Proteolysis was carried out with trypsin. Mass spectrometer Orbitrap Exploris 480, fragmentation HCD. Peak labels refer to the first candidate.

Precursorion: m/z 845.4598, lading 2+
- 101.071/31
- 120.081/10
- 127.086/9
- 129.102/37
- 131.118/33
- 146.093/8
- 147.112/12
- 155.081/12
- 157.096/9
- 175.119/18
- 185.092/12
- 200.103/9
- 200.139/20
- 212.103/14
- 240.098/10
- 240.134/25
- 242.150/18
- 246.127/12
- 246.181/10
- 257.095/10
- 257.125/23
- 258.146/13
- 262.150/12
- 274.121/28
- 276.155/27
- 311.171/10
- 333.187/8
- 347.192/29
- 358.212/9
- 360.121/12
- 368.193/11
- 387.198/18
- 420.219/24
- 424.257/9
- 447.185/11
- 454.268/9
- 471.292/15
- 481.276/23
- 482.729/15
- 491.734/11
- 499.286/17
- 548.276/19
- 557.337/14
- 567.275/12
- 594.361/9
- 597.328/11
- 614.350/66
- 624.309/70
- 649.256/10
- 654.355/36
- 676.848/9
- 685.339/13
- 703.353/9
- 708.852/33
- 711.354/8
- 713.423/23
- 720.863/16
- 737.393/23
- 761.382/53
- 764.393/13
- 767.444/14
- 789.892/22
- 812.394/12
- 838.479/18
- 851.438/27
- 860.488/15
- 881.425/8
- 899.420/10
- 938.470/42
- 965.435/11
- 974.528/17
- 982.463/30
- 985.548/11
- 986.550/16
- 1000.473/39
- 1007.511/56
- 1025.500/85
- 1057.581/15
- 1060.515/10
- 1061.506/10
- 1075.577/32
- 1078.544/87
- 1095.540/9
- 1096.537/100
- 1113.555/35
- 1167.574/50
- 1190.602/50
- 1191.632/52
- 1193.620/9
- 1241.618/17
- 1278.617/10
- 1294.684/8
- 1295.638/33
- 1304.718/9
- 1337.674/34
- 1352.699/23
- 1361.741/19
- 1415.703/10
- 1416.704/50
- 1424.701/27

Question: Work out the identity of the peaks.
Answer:
y1+ 147.112
y2+ 246.181
y9+ 1007.511
y10+ 1078.544
y11+ 1191.632
y12+ 1304.718
y13+ 1361.741
b3+ 258.146
b6+ 499.286
y1-H2O+ 129.102
b3-H2O+ 240.134
b4-H2O+ 311.171
b5-H2O+ 368.193
b6-H2O+ 481.276
b7-H2O+ 594.361
a6+ 471.292

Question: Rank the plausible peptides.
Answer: GSLAGLLAYGNANEIVK
Posterior probability: 0.99
Further peaks fit a co-eluting peptide: NPGPPFTTSTLQQAASSNLGFSASR (3+, m/z 846.09): y1+ 175.119, b2+ 212.103, y2+ 262.150, y3+ 333.187, y4+ 420.219, y6+ 624.309, y7+ 737.393, b8+ 812.394, y8+ 851.438, b9+ 899.420, y9+ 938.470, b10+ 1000.473, y10+ 1025.500, y11+ 1096.537, b11+ 1113.555, y12+ 1167.574, b12+ 1241.618, y13+ 1295.638